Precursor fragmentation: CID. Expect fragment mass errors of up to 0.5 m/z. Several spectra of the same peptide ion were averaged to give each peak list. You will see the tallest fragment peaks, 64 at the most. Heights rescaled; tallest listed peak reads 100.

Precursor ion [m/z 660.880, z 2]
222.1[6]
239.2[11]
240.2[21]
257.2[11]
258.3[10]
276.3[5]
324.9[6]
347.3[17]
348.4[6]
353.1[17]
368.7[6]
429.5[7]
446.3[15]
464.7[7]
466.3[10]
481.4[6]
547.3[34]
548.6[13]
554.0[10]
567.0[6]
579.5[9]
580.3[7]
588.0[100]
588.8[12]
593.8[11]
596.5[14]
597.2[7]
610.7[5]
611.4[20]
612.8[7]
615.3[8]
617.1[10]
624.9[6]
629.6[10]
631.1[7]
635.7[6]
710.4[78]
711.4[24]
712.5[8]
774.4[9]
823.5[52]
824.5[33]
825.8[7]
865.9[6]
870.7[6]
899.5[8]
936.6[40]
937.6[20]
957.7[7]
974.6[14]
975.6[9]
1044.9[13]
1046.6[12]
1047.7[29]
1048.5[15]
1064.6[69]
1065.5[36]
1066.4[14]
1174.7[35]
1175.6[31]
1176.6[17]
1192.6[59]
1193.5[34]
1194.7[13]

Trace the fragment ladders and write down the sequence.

In neutral form, the 2+ precursor at m/z 660.880 has a mass of 1319.745 Da.

The y series is read from the C-terminus and starts from water plus a proton (19.018):
y2 276.3: +257.3 = a gap (could be A + W, or E + K/Q, or R + T, in either order)
y3 347.3: +71.0 = A
y4 446.3: +99.0 = V
y5 547.3: +101.0 = T
y6 710.4: +163.1 = Y
y7 823.5: +113.1 = L/I
y8 936.6: +113.1 = L/I
y9 1064.6: +128.0 = K/Q
y10 1192.6: +128.0 = K/Q
The gap from the last y ion to the whole peptide (MH+) is 128.2, which corresponds to K/Q

b series, N-terminal end first, starting from the mass of a proton (1.007):
b2 257.2: +256.2 = possibly K/Q + K/Q
b ion 611.4: +354.2 = unidentified residues
b ion 774.4: +163.0 = Y
b ion 974.6: +200.2 = a gap (could be A + E, or C + P, or L/I + S, or T + V, in either order)
b ion 1174.7: +200.1 = a gap (could be A + E, or C + P, or L/I + S, or T + V, in either order)
From the final b ion to the full peptide (MH+, water subtracted): 128.0 = K/Q

Given the precursor mass, the b ion at 1174.7 and the y ion at 276.3 break bonds that are 129.2 apart: E

The peptide assignment is KQQLLYTVAEK, for which the calculated mass is 1319.745 Da. These steps cannot tell L from I or K from Q.

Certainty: secure
Identified fragments:
ion	m/z
b2-H2O	239.2
b2-NH3	240.2
b2	257.2
y2	276.3
y3	347.3
y4	446.3
b4-NH3	481.4
y5	547.3
b10++ or y10-H2O++	588.0
b5	611.4
y6	710.4
y6 13C	711.4
b6	774.4
y7	823.5
y7 13C	824.5
y8	936.6
y8 13C	937.6
b8-NH3	957.7
b8	974.6
b8 13C	975.6
y9-H2O	1046.6
y9-NH3	1047.7
y9-NH3 13C	1048.5
y9	1064.6
y9 13C	1065.5
b10	1174.7
b10 13C	1175.6
y10	1192.6
y10 13C	1193.5